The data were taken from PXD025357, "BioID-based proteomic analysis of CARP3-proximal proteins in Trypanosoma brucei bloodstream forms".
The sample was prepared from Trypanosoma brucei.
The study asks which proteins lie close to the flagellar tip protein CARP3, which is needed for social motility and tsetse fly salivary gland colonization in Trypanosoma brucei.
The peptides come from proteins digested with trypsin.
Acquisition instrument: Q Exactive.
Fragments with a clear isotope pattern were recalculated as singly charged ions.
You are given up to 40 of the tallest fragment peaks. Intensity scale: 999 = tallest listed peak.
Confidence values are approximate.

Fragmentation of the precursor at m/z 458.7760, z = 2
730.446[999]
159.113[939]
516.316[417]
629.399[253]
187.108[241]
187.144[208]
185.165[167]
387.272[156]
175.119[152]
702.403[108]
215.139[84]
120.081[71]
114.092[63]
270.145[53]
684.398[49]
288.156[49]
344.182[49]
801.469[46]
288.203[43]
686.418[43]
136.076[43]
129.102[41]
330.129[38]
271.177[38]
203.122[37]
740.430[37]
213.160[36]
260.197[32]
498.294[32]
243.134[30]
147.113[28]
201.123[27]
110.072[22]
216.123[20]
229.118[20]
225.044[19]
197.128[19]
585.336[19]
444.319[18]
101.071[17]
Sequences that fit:
#1 SVTLEVLR	0.99
Mods: none
Calculated monoisotopic mass: 915.5389 Da
Mass error: -1.6 ppm
Share of listed intensity explained: 84%
Bonds covered: 6 of 7
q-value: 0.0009
Source protein: RNA-binding protein, putative (Tb10.61.3200, Q388M7)
Residues: 19-26
Observed mass: 915.537 Da
Explained peaks: 159.113 = a2, 175.119 = y1, 185.165 = int(VL-28), 187.108 = b2, 187.144 = int(TL-28), 197.128 = int(TL-18), 201.123 = int(VT), 213.160 = int(VL), 215.139 = int(TL), 229.118 = int(EV), 243.134 = int(LE), 270.145 = b3-18, 271.177 = y2-17, 288.156 = b3, 288.203 = y2, 344.182 = int(TLE), 387.272 = y3, 516.316 = y4, 629.399 = y5, 730.446 = y6